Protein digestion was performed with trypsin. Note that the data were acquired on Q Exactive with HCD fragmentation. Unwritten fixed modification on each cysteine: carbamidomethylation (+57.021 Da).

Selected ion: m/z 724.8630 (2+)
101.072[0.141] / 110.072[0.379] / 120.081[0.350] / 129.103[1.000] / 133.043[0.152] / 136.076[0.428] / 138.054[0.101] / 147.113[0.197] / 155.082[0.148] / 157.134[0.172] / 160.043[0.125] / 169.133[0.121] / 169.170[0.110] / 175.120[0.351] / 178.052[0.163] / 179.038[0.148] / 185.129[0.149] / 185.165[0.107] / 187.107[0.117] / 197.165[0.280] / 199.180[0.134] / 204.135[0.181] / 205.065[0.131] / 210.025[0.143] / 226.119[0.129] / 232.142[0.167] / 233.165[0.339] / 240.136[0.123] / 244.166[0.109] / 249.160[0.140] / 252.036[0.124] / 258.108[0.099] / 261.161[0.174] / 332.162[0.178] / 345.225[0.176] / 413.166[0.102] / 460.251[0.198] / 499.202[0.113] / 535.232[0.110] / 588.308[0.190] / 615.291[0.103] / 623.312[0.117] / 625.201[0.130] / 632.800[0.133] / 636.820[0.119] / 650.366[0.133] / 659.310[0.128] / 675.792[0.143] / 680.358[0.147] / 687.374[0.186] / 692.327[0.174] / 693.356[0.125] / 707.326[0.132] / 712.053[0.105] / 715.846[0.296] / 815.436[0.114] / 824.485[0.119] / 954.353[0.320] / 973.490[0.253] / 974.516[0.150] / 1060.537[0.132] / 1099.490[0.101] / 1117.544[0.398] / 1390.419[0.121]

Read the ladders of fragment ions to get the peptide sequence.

The precursor's neutral mass is 1447.711 Da, given m/z 724.8630 and charge 2+.

y series, read from the C-terminus, starting from water plus a proton (19.018):
y1 175.120: +156.102 = R
y2 232.142: +57.022 = G
y3 345.225: +113.083 = L/I
y4 460.251: +115.026 = D
y5 588.308: +128.057 = Q
y6 687.374: +99.066 = V
y7 815.436: +128.062 = Q
y9 973.490: +158.054 = a gap (could be A + S, or G + T, in either order)
y10 1060.537: +87.047 = S
y11 1117.544: +57.007 = G
From the last y ion to the whole peptide (MH+): 331.17 = a gap of unknown composition

Starting from a proton (1.007), the b series reads from the N-terminus:
b2 185.129: +184.122 = a gap (could be A + L/I, in either order)
b3 332.162: +147.033 = M(+15.99)

These singly charged ions give only part of the sequence: <184.122>M(ox)GS<158.054>QVQDLGR. L stands for leucine or isoleucine, which have the same mass.

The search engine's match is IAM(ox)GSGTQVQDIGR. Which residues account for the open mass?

IA accounts for the 184.122 gap (calc. 184.121).
GT accounts for the 158.054 gap (calc. 158.069).
Peptide mass: 1447.709 Da (calculated).

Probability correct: 99%
Ions assigned: immonium Q = 101.072, a2 = 157.134, y1 = 175.120, b2 = 185.129, y2 = 232.142, b3 = 332.162, y3 = 345.225, y4 = 460.251, y5 = 588.308, y12^2 = 632.800, y13-H2O^2 = 659.310, y6 = 687.374, p-H2O^2 = 715.846, y7 = 815.436, y9 = 973.490, y10 = 1060.537, y11 = 1117.544